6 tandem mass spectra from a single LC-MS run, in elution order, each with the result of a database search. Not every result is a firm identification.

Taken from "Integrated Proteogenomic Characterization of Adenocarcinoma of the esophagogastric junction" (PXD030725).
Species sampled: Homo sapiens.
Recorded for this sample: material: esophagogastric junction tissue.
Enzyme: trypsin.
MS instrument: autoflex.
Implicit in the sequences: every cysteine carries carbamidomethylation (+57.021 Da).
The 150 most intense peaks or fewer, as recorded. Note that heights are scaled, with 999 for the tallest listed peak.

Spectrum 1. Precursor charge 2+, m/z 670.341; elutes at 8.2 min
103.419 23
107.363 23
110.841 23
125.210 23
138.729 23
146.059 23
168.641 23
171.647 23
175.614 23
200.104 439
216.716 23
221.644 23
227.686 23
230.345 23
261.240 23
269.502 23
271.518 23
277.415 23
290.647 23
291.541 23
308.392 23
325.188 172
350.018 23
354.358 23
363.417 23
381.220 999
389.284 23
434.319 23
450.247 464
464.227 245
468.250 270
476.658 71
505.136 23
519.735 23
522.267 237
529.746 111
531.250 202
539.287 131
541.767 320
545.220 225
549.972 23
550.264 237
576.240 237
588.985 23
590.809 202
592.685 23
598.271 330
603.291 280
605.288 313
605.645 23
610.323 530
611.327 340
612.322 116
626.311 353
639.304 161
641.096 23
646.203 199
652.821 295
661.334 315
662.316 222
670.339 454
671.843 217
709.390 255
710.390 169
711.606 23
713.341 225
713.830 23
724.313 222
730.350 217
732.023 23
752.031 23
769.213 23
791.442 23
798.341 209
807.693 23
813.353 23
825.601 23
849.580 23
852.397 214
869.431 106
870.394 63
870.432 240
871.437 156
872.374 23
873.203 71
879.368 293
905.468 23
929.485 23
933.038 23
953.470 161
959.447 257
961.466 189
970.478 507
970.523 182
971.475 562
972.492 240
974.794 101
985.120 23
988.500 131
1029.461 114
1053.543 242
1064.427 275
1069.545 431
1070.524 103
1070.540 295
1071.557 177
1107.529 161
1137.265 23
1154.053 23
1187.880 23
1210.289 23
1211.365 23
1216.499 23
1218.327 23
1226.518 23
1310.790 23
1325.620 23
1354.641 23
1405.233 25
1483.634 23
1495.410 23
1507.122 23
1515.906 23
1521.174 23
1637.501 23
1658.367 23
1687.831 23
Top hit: AAQVTCVAASPHK
Reliability: 99%
Next best: -
Modifications: only the fixed ones
Monoisotopic mass: 1338.6714 Da
Observed mass: 1338.667 Da
Cleavage: one end was not made by the enzyme
What each peak is: y3 at 381.22, y4 at 468.25, y5 at 539.29, y6 at 610.32, y7 at 709.39, y8 at 869.43, y9 at 970.48, y10 at 1069.55, b7 at 730.35, b10 at 959.45, y4-H2O at 450.25, y5-NH3 at 522.27, y8-NH3 at 852.40, y12-NH3(2+) at 626.31, parent-H2O(2+) at 661.33, parent(2+) at 670.34, y6 iso1 at 611.33, y7 iso1 at 710.39, y9 iso1 at 971.48, y10 iso1 at 1070.54

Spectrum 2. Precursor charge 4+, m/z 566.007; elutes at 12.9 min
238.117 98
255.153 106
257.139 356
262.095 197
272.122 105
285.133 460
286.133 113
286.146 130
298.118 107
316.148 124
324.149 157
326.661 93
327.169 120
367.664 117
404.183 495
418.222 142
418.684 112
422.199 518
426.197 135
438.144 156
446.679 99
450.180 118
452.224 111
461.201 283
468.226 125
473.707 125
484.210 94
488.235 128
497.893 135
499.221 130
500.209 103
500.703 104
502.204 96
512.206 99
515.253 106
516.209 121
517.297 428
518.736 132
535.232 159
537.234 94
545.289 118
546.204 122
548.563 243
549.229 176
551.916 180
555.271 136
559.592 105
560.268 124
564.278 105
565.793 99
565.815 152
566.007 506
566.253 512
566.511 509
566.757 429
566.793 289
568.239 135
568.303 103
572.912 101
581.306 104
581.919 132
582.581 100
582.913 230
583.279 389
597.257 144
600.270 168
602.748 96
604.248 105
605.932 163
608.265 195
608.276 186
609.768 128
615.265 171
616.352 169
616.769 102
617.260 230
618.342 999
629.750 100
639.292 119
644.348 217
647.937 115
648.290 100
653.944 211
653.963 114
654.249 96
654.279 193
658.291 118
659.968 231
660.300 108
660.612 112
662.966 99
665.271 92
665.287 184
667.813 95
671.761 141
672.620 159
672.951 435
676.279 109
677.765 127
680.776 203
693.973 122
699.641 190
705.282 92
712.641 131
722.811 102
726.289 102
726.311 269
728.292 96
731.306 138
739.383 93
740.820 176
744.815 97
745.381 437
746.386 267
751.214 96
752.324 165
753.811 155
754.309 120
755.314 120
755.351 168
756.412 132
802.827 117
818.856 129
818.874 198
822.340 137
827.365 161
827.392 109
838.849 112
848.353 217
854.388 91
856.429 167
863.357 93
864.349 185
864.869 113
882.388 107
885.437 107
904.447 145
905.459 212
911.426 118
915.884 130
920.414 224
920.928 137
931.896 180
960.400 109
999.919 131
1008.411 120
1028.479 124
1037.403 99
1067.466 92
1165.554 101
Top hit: HFHWGSTNEHGSEHTVDGVK
Reliability: 99%
Next best: -
Modifications: none
Monoisotopic mass: 2260.0046 Da
Observed mass: 2259.999 Da
Cleavage: one end was not made by the enzyme
What each peak is: y4 at 418.22, y5 at 517.30, y6 at 618.34, y10 at 1028.48, y11 at 1165.55, y11(2+) at 583.28, y14(2+) at 755.35, y16(2+) at 827.37, y16(3+) at 551.92, y17(2+) at 920.41, b2 at 285.13, b3 at 422.20, b4 at 608.28, b5 at 665.29, b6 at 752.32, b8(2+) at 484.21, b10(2+) at 617.26, b13(2+) at 753.81, b14(2+) at 822.34, b14(3+) at 548.56, b16(3+) at 615.27, b18(2+) at 1008.41, b18(3+) at 672.62, y12-NH3(2+) at 639.29, y16-NH3(2+) at 818.86, y17-H2O(2+) at 911.43, b3-H2O at 404.18, b5-H2O(2+) at 324.15, b6-H2O(2+) at 367.66, b10-H2O(2+) at 608.27, b12-NH3(2+) at 680.78, b13-H2O(2+) at 744.82, b15-NH3(2+) at 864.35, b18-NH3(2+) at 999.92, a2 at 257.14, parent(4+) at 566.01, int(VDG) at 272.12, int(TVD) at 316.15, parent(4+) iso1 at 566.25, b13(2+) iso1 at 754.31

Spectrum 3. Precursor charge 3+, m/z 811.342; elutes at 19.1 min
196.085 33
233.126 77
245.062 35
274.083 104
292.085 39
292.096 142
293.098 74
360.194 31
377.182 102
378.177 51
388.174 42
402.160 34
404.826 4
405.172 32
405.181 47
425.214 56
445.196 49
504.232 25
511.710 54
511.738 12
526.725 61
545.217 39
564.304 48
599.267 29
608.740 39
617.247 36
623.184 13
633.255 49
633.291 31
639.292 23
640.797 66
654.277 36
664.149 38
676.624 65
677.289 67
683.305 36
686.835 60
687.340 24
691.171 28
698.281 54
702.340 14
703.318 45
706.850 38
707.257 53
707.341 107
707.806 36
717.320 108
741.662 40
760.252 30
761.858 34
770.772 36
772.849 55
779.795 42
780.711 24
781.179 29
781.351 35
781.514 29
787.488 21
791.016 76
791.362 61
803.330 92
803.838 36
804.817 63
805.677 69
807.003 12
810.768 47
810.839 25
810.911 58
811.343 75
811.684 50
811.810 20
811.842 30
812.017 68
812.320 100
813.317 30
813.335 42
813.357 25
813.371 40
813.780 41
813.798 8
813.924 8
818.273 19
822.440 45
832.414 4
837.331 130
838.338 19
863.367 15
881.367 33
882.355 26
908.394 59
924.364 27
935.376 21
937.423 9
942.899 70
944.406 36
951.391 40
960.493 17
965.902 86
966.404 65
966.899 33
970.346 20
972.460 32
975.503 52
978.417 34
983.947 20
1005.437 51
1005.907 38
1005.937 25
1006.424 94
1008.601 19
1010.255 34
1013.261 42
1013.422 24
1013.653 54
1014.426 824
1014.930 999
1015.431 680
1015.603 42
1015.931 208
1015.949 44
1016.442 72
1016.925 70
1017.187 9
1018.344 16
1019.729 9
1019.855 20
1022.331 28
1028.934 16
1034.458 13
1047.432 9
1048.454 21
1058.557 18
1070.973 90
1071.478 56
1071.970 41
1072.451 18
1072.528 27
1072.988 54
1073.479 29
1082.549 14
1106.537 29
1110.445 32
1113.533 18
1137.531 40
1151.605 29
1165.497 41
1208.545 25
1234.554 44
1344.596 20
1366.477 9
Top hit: GSM[+15.9949]IPN[+0.9840]GESVHDSGAICTCTHGK
Reliability: 85%
Next best: -
Modifications: oxidation on M3 and deamidation on N6
Monoisotopic mass: 2431.0202 Da
Observed mass: 2431.004 Da
What each peak is: y6 at 703.32, y17(2+) at 908.39, y18(2+) at 965.90, y19(2+) at 1014.43, y20(2+) at 1070.97, b3 at 292.10, b4 at 405.18, b8 at 803.33, y4-NH3 at 425.21, y19-H2O(2+) at 1005.44, y19-NH3(2+) at 1005.91, b3-H2O at 274.08, parent-NH3(3+) at 805.68, parent(3+) at 811.34, parent(3+) iso1 at 811.68, parent(3+) iso2 at 812.02, y18(2+) iso1 at 966.40, y18(2+) iso2 at 966.90, y19-H2O(2+) iso1 at 1005.94, y19(2+) iso1 at 1014.93, y19(2+) iso2 at 1015.43, y19(2+) iso3 at 1015.93, y20(2+) iso1 at 1071.48, y20(2+) iso2 at 1071.97

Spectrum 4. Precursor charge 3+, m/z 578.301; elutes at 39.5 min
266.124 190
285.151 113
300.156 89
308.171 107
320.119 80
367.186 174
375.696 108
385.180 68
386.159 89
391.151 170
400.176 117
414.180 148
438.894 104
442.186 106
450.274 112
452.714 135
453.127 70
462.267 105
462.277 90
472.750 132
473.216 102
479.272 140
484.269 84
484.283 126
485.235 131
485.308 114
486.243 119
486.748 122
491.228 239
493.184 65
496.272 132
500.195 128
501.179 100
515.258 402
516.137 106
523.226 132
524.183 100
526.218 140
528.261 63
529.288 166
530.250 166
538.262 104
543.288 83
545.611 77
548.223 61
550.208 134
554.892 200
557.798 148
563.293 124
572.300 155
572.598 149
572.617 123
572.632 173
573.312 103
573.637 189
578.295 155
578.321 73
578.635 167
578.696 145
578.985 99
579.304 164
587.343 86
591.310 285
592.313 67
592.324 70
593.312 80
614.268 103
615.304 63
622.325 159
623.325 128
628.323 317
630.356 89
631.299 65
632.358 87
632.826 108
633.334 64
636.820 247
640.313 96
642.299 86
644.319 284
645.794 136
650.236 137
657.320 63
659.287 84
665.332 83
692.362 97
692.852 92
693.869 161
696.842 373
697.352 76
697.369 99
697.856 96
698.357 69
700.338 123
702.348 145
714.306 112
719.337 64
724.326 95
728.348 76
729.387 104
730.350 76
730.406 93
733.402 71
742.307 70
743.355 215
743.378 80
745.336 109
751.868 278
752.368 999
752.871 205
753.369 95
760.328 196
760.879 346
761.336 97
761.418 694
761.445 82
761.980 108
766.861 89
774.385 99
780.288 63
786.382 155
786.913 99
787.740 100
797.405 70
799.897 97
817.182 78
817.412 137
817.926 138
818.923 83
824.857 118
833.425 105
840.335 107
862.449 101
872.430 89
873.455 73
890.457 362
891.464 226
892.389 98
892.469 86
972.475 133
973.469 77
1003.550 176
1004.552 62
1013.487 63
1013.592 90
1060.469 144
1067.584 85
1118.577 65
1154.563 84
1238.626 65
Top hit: VIQHHDLEGLEIAMK
Reliability: 99%
Next best: -
Modifications: none
Monoisotopic mass: 1731.8978 Da
Observed mass: 1731.881 Da
Cleavage: one end was not made by the enzyme
What each peak is: y4 at 462.28, y5 at 591.31, y7 at 761.42, y8 at 890.46, y9 at 1003.55, y10 at 1118.58, y11(2+) at 628.32, y12(2+) at 696.84, y13(2+) at 760.88, y14(2+) at 817.41, b5(2+) at 308.17, b6 at 730.35, b8 at 972.48, b8(2+) at 486.75, b9(2+) at 515.26, b12(2+) at 692.85, y5-H2O at 573.31, y11-NH3 at 1238.63, y13-H2O(2+) at 751.87, y13-NH3(2+) at 752.37, b10-NH3(2+) at 563.29, parent-H2O(3+) at 572.30, parent-NH3(3+) at 572.62, int(LEG) at 300.16, parent-H2O(3+) iso1 at 572.63, y5 iso1 at 592.31, y13-NH3(2+) iso1 at 752.87, y13-NH3(2+) iso2 at 753.37, y8 iso1 at 891.46, y8 iso2 at 892.47, y9 iso1 at 1004.55

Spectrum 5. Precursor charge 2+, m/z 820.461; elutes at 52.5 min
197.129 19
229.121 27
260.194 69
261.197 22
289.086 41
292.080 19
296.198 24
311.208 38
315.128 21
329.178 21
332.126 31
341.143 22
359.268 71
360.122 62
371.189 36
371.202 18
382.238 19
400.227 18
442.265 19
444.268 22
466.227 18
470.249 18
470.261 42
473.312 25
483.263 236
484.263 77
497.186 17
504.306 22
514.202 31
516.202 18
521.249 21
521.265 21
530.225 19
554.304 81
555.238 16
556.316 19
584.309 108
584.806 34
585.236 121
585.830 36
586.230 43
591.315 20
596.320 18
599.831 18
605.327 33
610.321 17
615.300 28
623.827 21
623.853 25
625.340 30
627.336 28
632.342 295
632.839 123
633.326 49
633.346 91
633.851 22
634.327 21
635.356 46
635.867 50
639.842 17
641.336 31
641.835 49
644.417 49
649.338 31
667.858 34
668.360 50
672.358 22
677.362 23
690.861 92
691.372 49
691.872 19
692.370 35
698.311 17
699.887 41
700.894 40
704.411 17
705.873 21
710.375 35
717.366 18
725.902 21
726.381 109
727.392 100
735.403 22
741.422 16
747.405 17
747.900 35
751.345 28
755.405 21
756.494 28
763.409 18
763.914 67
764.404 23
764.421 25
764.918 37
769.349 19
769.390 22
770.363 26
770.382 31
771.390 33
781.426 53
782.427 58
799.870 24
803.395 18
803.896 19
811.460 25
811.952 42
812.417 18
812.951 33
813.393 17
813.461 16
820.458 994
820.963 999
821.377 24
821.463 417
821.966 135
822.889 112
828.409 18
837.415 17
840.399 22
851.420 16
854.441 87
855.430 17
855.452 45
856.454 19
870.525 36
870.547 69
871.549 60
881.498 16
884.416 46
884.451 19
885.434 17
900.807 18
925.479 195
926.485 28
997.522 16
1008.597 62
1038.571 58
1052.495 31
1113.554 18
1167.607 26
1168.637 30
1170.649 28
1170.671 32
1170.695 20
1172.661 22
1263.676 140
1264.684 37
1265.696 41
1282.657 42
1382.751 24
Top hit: IGAEVYHNLK[+42.0106]NVIK
Reliability: 90%
Next best: -
Modifications: acetylation on K10
Monoisotopic mass: 1638.9093 Da
Observed mass: 1638.907 Da
What each peak is: y2 at 260.19, y3 at 359.27, y4 at 473.31, y6 at 756.49, y7 at 870.55, y8(2+) at 504.31, y9 at 1170.67, y9(2+) at 585.83, y10(2+) at 635.36, y11(2+) at 699.89, y12(2+) at 735.40, y13(2+) at 763.91, b4 at 371.19, b5 at 470.26, b6 at 633.33, b7 at 770.38, b8 at 884.42, b9 at 997.52, b10 at 1167.61, b10(2+) at 584.31, b11(2+) at 641.34, b12(2+) at 690.86, b13(2+) at 747.41, y11-NH3(2+) at 691.37, y13-NH3(2+) at 755.41, b6-H2O at 615.30, a5 at 442.27, a6 at 605.33, parent-H2O(2+) at 811.46, parent-NH3(2+) at 811.95, parent(2+) at 820.46, y2 iso1 at 261.20, b10(2+) iso1 at 584.81, b6 iso1 at 634.33, y11-NH3(2+) iso1 at 691.87, y13(2+) iso1 at 764.42, y13(2+) iso2 at 764.92, parent(2+) iso1 at 820.96, parent(2+) iso2 at 821.46, parent(2+) iso3 at 821.97, y7 iso1 at 871.55

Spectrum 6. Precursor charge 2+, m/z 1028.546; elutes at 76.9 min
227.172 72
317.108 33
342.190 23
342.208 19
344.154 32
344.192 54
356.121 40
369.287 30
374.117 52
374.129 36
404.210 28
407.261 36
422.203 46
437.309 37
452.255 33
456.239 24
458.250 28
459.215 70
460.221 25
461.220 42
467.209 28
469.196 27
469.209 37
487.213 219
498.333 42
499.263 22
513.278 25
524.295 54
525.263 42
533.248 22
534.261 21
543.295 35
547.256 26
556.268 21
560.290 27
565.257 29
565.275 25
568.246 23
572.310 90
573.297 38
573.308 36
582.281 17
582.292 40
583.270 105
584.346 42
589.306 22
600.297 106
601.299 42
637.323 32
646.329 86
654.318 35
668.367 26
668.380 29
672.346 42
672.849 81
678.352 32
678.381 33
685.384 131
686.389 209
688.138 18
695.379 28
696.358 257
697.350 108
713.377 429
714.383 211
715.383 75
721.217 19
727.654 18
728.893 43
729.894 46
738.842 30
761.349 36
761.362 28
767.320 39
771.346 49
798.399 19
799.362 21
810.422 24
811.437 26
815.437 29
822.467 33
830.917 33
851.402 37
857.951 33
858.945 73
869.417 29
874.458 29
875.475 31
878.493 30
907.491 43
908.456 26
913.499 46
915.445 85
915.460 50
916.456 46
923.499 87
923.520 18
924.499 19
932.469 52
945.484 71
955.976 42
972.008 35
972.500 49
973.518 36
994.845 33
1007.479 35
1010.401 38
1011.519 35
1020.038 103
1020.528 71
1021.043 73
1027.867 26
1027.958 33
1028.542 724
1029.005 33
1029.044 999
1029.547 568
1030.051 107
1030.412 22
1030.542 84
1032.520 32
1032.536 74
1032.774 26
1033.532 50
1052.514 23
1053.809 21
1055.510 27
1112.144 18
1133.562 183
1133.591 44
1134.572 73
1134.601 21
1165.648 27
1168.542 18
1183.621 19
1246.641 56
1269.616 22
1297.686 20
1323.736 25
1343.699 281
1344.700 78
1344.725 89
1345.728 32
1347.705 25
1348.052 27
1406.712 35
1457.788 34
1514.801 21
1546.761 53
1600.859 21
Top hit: ILNN[+0.9840]SGLPITSAIDLEDAAK
Reliability: 50%
Next best: ILN[+0.9840]NSGLPITSAIDLEDAAK - 45%
Observed mass: 2055.077 Da
What each peak is for the leading candidate: y4 at 404.21, y5 at 533.25, y6 at 646.33, y7 at 761.36, y8 at 874.46, y9 at 945.48, y10 at 1032.52, y11 at 1133.56, y12 at 1246.64, y13 at 1343.70, y13(2+) at 672.35, y14(2+) at 728.89, y16 at 1600.86, y18(2+) at 915.46, y19(2+) at 972.01, b2 at 227.17, b4 at 456.24, b6 at 600.30, b7 at 713.38, b8 at 810.42, b9 at 923.52, b5-H2O at 525.26, b6-H2O at 582.29, b6-NH3 at 583.27, b7-H2O at 695.38, b7-NH3 at 696.36, a7 at 685.38, parent-NH3(2+) at 1020.04, parent(2+) at 1028.54, int(NN[+0.9840]S) at 317.11, int(NN[+0.9840]SG) at 374.13, b6 iso1 at 601.30, b7 iso1 at 714.38, b7 iso2 at 715.38, parent(2+) iso1 at 1029.04, parent(2+) iso2 at 1029.55, parent(2+) iso3 at 1030.05, y11 iso1 at 1134.57, y13 iso1 at 1344.70